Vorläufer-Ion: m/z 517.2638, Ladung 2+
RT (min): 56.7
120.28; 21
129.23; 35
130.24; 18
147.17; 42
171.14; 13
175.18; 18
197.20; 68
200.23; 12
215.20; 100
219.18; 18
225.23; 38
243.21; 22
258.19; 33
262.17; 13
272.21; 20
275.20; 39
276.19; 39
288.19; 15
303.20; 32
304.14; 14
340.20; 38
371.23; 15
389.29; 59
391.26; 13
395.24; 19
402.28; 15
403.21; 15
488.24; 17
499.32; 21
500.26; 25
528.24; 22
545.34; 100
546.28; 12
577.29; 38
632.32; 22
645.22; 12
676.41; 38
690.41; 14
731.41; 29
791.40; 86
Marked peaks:
147.17	y(1) +K
389.29	y(3) +LE
488.24	y(4) +V
545.34	y(5) +G
676.41	y(6) +M
791.40	y(7) +D
243.21	b(2) +EL
546.28	b(5) +DMG
645.22	b(6) +V
129.23	y(1)-H2O
258.19	y(2)-H2O
371.23	y(3)-H2O
225.23	b(2)-H2O
340.20	b(3)-H2O
528.24	b(5)-H2O
215.20	a(2)
Candidate: ELDMGVLEK
Estimated confidence: secure
Explained intensity: 55%
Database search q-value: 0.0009
Neutral mass: 1032.513 Da

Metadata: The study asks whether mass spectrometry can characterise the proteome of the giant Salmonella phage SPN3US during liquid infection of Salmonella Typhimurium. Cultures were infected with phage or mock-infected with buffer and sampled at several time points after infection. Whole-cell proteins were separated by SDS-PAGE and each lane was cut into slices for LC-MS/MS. Experimental condition: organism: Salmonella enterica serovar Typhimurium; material: cells; medium: M9CA medium with glucose. Proteins were subjected to digestion with trypsin. Acquisition was done on Orbitrap Fusion Lumos. The fragment scans are low resolution (about ±0.5 m/z).